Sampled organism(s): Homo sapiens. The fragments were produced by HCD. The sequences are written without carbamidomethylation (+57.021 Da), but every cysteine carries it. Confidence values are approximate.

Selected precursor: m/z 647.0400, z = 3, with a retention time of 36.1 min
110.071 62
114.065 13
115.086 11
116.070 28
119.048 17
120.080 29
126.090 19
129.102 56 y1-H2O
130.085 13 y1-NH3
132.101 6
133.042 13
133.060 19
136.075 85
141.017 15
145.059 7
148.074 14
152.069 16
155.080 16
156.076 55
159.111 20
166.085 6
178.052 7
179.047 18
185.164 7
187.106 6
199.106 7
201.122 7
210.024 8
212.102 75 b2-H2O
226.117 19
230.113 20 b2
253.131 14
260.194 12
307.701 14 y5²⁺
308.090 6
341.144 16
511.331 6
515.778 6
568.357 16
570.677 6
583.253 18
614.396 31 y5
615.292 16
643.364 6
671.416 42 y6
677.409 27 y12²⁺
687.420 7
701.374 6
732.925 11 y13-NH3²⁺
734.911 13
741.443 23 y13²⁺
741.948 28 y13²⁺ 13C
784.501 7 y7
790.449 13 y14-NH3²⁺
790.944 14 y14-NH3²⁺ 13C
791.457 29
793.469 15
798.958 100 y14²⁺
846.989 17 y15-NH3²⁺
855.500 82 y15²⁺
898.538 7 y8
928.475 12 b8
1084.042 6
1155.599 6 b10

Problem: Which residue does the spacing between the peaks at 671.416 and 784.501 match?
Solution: The step is 113.085; leucine or isoleucine (L/I) has residue mass 113.084 and matches it.

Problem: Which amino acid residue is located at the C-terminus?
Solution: That is lysine (K).

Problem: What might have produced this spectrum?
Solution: [Carbamyl]-SVIDQSRVLNLGPITRK
How sure: firm, 99%